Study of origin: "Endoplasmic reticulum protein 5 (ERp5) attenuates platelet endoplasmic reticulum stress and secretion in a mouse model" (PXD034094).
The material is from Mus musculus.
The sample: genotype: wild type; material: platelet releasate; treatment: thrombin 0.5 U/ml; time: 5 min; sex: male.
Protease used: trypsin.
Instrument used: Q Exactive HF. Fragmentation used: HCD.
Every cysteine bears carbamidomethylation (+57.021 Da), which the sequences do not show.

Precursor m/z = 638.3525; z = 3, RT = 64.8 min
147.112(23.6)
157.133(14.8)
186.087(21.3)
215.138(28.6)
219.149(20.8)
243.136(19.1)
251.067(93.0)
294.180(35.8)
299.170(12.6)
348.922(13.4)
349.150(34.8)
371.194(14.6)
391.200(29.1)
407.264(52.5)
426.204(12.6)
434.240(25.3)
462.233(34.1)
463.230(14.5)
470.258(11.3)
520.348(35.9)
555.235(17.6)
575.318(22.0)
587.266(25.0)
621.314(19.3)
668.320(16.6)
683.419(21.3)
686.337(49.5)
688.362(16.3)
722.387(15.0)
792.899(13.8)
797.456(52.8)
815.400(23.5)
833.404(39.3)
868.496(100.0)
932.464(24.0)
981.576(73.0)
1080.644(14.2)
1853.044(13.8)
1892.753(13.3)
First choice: LEQDTVFVLANYILFK 99%
Elemental formula: C92H141N19O25
Mass error: +0.6 ppm
Explained intensity: 70%
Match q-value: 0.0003
Species: Mus musculus
Fragment assignments: 147.112 is y1; 186.087 is int. AN; 215.138 is a2; 243.136 is b2; 294.180 is y2; 299.170 is int. LAN; 349.150 is int. ANY; 371.194 is b3; 391.200 is int. NYI; 407.264 is y3; 462.233 is int. LANY; 520.348 is y4; 587.266 is b5; 668.320 is b6-18; 683.419 is y5; 686.337 is b6; 797.456 is y6; 815.400 is b7-18; 833.404 is b7; 868.496 is y7; 932.464 is b8; 981.576 is y8; 1080.644 is y9